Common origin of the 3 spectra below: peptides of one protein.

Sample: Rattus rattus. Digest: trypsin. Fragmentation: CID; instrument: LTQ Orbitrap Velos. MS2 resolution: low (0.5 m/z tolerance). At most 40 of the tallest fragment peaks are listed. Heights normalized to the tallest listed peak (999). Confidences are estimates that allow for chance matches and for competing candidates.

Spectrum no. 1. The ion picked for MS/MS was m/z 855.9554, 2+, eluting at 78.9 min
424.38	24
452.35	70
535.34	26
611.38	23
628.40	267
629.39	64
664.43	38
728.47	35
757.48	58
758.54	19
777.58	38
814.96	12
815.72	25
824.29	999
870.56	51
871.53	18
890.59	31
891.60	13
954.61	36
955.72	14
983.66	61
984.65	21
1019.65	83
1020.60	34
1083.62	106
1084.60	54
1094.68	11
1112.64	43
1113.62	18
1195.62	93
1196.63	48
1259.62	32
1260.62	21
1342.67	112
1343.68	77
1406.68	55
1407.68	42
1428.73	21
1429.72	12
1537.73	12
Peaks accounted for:
- y5, 628.40
- y6 +E, 757.48
- y7 +L, 870.56
- y8 +L, 983.66
- y9 +E, 1112.64
- y10 +M[Oxidation], 1259.62
- b1 +[iTRAQ8plex]-F, 452.35
- b3 +M[Oxidation]E, 728.47
- b5 +LL, 954.61
- b6 +E, 1083.62
- y5-NH3, 611.38
- y9-H2O, 1094.68
- a1, 424.38
- y5 isotope, 629.39
- y6 isotope, 758.54
- y7 isotope, 871.53
- b5 isotope, 955.72
- y8 isotope, 984.65
- b6 isotope, 1084.60
- y9 isotope, 1113.62
- y10 isotope, 1260.62
Call: [iTRAQ8plex]-FM[Oxidation]ELLEPLNER (near certain)

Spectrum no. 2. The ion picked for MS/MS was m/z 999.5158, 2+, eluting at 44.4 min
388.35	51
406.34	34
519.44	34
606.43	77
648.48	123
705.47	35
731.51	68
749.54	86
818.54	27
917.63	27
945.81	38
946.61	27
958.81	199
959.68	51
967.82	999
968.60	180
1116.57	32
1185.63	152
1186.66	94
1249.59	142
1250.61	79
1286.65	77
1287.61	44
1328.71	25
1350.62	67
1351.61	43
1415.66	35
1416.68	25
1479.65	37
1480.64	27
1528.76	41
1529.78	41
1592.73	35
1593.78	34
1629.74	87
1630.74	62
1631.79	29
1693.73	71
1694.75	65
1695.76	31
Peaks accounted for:
- y5, 606.43
- y11, 1249.59
- y12 +T, 1350.62
- y13 +E, 1479.65
- y14 +L, 1592.73
- b1 +[iTRAQ8plex]-T, 406.34
- b2 +L, 519.44
- b3 +E, 648.48
- b4 +T, 749.54
- b6 +PA, 917.63
- b8 +AQ, 1116.57
- b4-H2O, 731.51
- a5, 818.54
- y11 isotope, 1250.61
- y12 isotope, 1351.61
- y13 isotope, 1480.64
- y14 isotope, 1593.78
Call: [iTRAQ8plex]-TLETPAAQM[Oxidation]EGFLNR (near certain)

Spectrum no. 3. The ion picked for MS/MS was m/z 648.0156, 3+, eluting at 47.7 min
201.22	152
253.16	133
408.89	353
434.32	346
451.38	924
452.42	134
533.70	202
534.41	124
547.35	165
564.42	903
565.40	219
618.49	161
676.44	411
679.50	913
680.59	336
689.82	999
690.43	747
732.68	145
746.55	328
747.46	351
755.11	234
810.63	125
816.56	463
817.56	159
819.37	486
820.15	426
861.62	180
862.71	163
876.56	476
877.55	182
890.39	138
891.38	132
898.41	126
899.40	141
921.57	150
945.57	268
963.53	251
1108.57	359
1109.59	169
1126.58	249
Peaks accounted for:
- y1 +K[iTRAQ8plex], 451.38
- y2 +I, 564.42
- y3 +D, 679.50
- y4 +H, 816.56
- y4++, 408.89
- y6++ +SY, 533.70
- y10++, 755.11
- b1 +[iTRAQ8plex]-E, 434.32
- b2 +L, 547.35
- b3 +E, 676.44
- b4 +A, 747.46
- b5 +E, 876.56
- b6 +S, 963.53
- b7 +Y, 1126.58
- b9++ +HD, 689.82
- b10++ +I, 746.55
- b6-H2O, 945.57
- b7-H2O, 1108.57
- y1 isotope, 452.42
- y2 isotope, 565.40
- y3 isotope, 680.59
- y4 isotope, 817.56
- b5 isotope, 877.55
- b7-H2O isotope, 1109.59
Call: [iTRAQ8plex]-ELEAESYHDIK[iTRAQ8plex] (near certain)

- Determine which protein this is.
  Spectrin beta chain (Sptbn1, A6JQC5, Rattus norvegicus).